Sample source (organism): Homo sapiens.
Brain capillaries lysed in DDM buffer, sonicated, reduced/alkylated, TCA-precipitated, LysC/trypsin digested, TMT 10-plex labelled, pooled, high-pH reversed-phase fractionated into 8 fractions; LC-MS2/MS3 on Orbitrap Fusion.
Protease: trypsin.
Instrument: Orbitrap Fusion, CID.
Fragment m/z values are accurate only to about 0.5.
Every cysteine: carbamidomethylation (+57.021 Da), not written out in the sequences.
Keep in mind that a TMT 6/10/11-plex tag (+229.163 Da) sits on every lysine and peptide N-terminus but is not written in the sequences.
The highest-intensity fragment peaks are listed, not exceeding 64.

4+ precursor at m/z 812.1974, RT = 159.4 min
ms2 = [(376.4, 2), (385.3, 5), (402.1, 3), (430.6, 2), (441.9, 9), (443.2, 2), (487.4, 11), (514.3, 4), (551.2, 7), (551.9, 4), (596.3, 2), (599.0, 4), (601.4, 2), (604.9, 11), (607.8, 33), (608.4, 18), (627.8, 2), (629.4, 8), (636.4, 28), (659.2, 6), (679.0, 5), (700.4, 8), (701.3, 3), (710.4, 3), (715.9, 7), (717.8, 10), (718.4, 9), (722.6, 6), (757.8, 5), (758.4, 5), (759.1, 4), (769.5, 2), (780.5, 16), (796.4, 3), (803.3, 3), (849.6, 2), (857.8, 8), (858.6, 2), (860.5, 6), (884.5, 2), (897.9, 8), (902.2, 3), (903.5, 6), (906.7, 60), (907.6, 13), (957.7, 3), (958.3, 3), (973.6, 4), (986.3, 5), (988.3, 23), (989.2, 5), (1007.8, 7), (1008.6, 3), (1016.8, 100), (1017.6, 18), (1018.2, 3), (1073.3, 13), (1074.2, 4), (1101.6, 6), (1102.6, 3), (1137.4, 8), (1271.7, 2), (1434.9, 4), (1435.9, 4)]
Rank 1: NVASVCLQIGYPTVASVPHSIINGYK
Probability: 99%
Not ruled out: none in contention
Modifications: only the fixed ones; Elemental formula: C141[13C]8H239N35[15N]2O41S; Theoretical neutral mass: 3244.7684 Da; Error: -2.4 ppm; Matched intensity: 65%; Protein match: Large ribosomal subunit protein uL10 (RPLP0, P05388); Neutral mass: 3244.760 Da
Fragment ions: y17^2 1016.8, y15^2 906.7, b9^2 607.8, b10^2 636.4, y16^2 988.3, y18^2 1073.3, b7^2 487.4, y15^3 604.9, b11^2 717.8, b14-H2O^2 or y14^2 857.8, y19^2 1137.4, b5 700.4, y9^2 629.4, b6 860.5, b8 1101.6, y11^2 722.6, y10^2 679.0, b3 514.3, b11 1434.9, b7 973.6, b8 13C 1102.6, b15^2 902.2, b5 13C 701.3, y4 710.4, y1 376.4, y3 596.3, b10 1271.7, b2 443.2, b4 601.4